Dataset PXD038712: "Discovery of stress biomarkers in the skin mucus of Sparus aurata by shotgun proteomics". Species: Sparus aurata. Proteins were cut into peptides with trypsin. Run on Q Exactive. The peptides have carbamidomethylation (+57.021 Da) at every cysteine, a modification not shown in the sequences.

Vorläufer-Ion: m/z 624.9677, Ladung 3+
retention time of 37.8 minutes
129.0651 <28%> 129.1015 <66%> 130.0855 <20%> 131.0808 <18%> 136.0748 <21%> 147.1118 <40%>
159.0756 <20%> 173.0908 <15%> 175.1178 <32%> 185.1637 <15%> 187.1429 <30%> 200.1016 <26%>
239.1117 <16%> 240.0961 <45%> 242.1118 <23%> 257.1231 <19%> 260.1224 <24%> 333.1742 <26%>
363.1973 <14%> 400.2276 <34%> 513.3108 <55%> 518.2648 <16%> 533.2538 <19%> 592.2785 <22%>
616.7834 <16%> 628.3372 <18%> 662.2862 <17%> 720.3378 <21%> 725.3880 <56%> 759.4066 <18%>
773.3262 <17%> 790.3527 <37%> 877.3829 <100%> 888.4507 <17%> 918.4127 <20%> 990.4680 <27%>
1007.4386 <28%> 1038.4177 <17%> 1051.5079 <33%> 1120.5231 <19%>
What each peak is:
147.1118,y1+ +K
333.1742,y3+ +GE
533.2538,y5+ +AE
790.3527,y7+ +QE
918.4127,y8+ +Q
129.1015,y1-H2O+
130.0855,y1-NH3+
773.3262,y7-NH3+
Proposed sequence: QLDQTLQQQQEAEGEK 0.90
Calculated mass: 1871.8861 Da
Precursor error: -2.6 ppm
Share of listed intensity explained: 22%
Cleavages seen: 5 of 15
Organism: Sparus aurata
Observed mass: 1871.881 Da
Stretches of unproven order: Q1-Q8, Q10-E11, A12-E13, G14-E15